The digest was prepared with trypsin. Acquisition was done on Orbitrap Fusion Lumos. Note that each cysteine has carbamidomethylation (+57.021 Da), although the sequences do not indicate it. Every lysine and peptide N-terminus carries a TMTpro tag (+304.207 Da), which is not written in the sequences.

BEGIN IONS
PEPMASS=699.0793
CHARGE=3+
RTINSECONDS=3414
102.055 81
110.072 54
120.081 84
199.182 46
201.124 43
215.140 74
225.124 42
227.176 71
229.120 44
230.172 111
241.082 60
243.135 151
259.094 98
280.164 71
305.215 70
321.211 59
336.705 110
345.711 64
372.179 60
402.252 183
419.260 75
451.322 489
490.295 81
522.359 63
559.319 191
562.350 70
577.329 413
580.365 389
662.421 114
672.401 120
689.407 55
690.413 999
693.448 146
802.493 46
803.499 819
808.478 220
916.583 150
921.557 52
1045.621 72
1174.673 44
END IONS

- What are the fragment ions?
  y1 at 451.322 | y2 at 580.365 | y3 at 693.448 | y4 at 808.478 | y5 at 921.557 | b1 at 419.260 | b2 at 490.295 | b3 at 577.329 | b4 at 690.413 | b5 at 803.499 | b6 at 916.583 | b7 at 1045.621 | b8 at 1174.673 | y2-18 at 562.350 | b3-18 at 559.319 | b4-18 at 672.401 | a4 at 662.421 | internal IL-28 at 199.182 | internal SI at 201.124 | internal LE-28 at 215.140 | internal LE-18 at 225.124 | internal IL at 227.176 | internal LD at 229.120 | internal EE-18 at 241.082 | internal LE at 243.135 | internal EE at 259.094 | internal LEE at 372.179 | imm E at 102.055 | intact tag at 305.215

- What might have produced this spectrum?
  NASILLEELDLEK, very strong

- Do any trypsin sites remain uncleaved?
  It has none.

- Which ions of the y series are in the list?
  y1, y2, y3, y4 and y5.

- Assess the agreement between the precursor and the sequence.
  Calc. m/z 699.0763, error +4.4 ppm.